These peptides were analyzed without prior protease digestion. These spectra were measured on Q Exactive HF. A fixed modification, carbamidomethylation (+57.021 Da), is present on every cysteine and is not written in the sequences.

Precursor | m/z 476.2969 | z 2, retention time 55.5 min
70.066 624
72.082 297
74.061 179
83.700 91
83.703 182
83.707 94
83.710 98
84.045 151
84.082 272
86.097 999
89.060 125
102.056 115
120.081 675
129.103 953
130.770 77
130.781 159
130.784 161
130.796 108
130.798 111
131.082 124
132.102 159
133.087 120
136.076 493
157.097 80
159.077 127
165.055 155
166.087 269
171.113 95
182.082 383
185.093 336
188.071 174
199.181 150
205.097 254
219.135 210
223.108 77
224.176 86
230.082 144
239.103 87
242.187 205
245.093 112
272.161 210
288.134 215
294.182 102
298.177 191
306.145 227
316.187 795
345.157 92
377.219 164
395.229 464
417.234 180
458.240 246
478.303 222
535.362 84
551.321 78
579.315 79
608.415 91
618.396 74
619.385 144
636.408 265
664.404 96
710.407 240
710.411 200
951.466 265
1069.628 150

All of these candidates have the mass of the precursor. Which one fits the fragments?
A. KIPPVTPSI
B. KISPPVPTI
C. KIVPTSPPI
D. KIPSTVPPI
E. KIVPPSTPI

A fits best. Looking at matched b and y ions, we get 8 for A, 3 for B, 3 for C, 3 for D and 5 for E.

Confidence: 99%
Marked peaks:
imm. P 70.066
imm. V 72.082
imm. T 74.061
imm. K-NH3 84.082
imm. L/I 86.097
y1 132.102
y2 219.135
b2-H2O 224.176
b2 242.187
internal PPV 294.182
y3-H2O 298.177
y3 316.187
internal PPVT 395.229
y4 417.234
b5 535.362
internal PPVTPS 579.315
a6 608.415
b6-H2O 618.396
b6-NH3 619.385
b6 636.408
y7 710.407